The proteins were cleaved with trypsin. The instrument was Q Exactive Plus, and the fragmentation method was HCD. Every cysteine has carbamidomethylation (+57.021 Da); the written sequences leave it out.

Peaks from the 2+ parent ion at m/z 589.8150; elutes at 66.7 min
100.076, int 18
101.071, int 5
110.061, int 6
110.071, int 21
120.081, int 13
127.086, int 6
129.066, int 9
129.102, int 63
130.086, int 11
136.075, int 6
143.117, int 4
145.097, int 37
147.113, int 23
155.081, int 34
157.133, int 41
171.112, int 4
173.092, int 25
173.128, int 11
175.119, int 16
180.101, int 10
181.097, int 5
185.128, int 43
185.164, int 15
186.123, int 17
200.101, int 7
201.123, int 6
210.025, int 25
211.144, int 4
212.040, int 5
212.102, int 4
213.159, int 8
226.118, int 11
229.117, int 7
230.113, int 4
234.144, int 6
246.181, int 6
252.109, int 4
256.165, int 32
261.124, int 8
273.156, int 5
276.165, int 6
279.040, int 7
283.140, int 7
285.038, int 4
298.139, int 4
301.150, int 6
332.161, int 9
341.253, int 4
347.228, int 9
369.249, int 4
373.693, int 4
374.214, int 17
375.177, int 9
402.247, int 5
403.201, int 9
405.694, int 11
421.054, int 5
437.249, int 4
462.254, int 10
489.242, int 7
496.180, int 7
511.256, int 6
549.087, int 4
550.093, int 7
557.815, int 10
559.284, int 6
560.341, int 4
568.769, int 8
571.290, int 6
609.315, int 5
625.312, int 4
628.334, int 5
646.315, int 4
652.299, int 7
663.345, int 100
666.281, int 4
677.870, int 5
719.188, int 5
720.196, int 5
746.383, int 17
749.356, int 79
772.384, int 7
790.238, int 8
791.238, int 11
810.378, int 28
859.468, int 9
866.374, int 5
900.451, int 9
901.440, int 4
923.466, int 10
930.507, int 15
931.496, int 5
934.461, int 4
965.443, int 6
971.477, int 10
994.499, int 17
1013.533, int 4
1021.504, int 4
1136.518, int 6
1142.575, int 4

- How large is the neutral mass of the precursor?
  Neutral mass = 2 × (m/z − 1.00728) = 1177.615 Da.

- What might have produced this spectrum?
    ALALM(ox)PEVYR - high

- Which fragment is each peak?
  {"y1": 175.119, "y3": 437.249, "y5": 663.345, "y6": 810.378, "y6++": 405.694, "y7": 923.466, "y8": 994.499, "b2": 185.128, "b3": 256.165, "b4": 369.249, "y5-NH3": 646.315, "y6-CH4SO": 746.383, "y6-CH4SO++": 373.693, "y7-CH4SO": 859.468, "y8-CH4SO": 930.507, "y8-NH3++": 489.242, "a2": 157.133, "a4": 341.253, "precursor-CH4SO++": 557.815, "internal-ALM(ox)": 332.161, "imm. Y": 136.075}

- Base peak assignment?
  At m/z 663.345: y5, corresponding to the last 5 residues (PEVYR), charge 1+.

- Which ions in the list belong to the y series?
  y1, y3, y5, y6, y7 and y8.